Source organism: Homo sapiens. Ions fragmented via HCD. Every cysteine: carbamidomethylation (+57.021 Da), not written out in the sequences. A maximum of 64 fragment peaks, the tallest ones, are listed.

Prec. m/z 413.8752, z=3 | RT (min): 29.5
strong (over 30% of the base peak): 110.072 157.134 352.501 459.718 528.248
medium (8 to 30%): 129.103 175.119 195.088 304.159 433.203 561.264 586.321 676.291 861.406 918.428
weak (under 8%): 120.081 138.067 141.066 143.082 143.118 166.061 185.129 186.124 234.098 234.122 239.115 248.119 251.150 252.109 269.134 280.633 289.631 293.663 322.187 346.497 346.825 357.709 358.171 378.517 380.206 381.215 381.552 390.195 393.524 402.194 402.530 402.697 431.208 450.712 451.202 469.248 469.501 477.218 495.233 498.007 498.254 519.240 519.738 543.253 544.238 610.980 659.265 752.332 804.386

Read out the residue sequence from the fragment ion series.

A precursor at m/z 413.8752 with charge 3+ means a neutral mass of 1238.604 Da.

y series, read from the C-terminus, beginning at water plus a proton (19.018):
y1 175.119: +156.101 = R
y2 304.159: +129.040 = E
y3 433.203: +129.044 = E
y4 561.264: +128.061 = Q
y5 676.291: +115.027 = D
y6 804.386: +128.095 = K
y7 861.406: +57.020 = G
y8 918.428: +57.022 = G
MH+ - last y ion: 321.18 = an unread stretch

We read the b series from the N-terminus, starting from a proton (1.007):
b2 185.129: +184.122 = a gap that may be A + L/I (this step gives no order)
b3 322.187: +137.058 = H

Putting the steps together: <184.122>HGGKDQEER. This is not a full sequence.

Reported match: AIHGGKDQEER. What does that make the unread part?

AI accounts for the 184.122 gap (calc. 184.121).
The whole peptide comes to 1238.600 Da, against 1238.604 measured.

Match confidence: very strong, 99%
Labelled peaks: {"175.119": "y1+", "304.159": "y2+", "433.203": "y3+", "561.264": "y4+", "676.291": "y5+", "804.386": "y6+", "402.697": "y6++", "861.406": "y7+", "431.208": "y7++", "918.428": "y8+", "459.718": "y8++", "528.248": "y9++", "352.501": "y9+++", "390.195": "y10+++", "185.129": "b2+", "322.187": "b3+", "543.253": "y4-H2O+", "544.238": "y4-NH3+", "659.265": "y5-NH3+", "450.712": "y8-H2O++", "451.202": "y8-NH3++", "519.240": "y9-H2O++", "519.738": "y9-NH3++", "157.134": "a2+", "186.124": "internal-GK", "195.088": "internal-HG", "251.150": "internal-IH", "252.109": "internal-HGG", "358.171": "internal-GGKD", "380.206": "internal-HGGK", "110.072": "immonium H"}